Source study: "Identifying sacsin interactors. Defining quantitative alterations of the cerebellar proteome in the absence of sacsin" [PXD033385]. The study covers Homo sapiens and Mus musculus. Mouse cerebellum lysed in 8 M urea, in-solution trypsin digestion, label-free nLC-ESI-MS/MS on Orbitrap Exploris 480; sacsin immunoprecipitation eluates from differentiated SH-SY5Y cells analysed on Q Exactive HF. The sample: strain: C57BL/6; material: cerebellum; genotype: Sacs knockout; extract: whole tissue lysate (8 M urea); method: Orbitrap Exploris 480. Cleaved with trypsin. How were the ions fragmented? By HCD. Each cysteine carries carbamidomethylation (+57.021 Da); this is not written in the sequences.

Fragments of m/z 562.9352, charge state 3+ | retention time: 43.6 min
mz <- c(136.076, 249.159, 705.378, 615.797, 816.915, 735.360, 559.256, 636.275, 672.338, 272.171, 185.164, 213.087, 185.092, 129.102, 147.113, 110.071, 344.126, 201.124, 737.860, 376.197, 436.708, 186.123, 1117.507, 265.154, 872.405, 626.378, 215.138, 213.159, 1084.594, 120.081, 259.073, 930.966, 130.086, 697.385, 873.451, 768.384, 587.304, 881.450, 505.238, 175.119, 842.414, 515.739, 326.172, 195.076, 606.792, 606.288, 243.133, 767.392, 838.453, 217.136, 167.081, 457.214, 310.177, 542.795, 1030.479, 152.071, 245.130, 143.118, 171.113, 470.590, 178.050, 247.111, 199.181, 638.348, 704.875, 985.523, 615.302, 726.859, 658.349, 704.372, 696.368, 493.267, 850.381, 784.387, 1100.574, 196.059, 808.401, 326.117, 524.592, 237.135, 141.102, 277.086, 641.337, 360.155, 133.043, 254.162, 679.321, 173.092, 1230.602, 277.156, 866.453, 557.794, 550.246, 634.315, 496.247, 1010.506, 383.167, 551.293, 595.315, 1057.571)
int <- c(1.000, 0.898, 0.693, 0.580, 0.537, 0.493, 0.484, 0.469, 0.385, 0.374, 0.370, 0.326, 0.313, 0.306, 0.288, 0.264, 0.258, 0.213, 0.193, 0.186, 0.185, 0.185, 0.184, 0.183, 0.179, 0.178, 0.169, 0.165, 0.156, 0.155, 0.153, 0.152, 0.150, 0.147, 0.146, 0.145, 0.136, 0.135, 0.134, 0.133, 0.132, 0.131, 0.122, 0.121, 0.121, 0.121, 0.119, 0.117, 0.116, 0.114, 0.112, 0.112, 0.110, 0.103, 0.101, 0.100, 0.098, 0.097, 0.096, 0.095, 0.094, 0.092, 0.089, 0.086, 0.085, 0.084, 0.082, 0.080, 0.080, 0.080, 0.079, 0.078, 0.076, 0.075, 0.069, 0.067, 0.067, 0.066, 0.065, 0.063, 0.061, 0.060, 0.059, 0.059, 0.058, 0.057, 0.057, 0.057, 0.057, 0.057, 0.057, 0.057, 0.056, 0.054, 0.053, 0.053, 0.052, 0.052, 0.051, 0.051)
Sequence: DPMLLSGTHVMEGSGR
Estimated confidence: 99%
Mods: none; Formula: C69H115N21O24S2; Share of listed intensity explained: 31%; Backbone bonds with an ion: 11 of 15; Measured neutral mass: 1685.784 Da
Ion assignments: 110.071 (imm. H), 175.119 (y1), 185.092 (a2), 195.076 (b2-18), 213.087 (b2), 326.117 (b3-18), 344.126 (b3), 376.197 (y4), 383.167 (SGTH internal), 436.708 (y8^2+), 457.214 (b4), 505.238 (y5), 515.739 (y10^2+), 524.592 (y15^3+), 550.246 (y11-18^2+), 559.256 (y11^2+), 606.792 (y12-18^2+), 615.797 (y12^2+), 636.275 (y6), 672.338 (y13^2+), 737.860 (y14^2+), 872.405 (y8), 1030.479 (y10), 1117.507 (y11), 1230.602 (y12)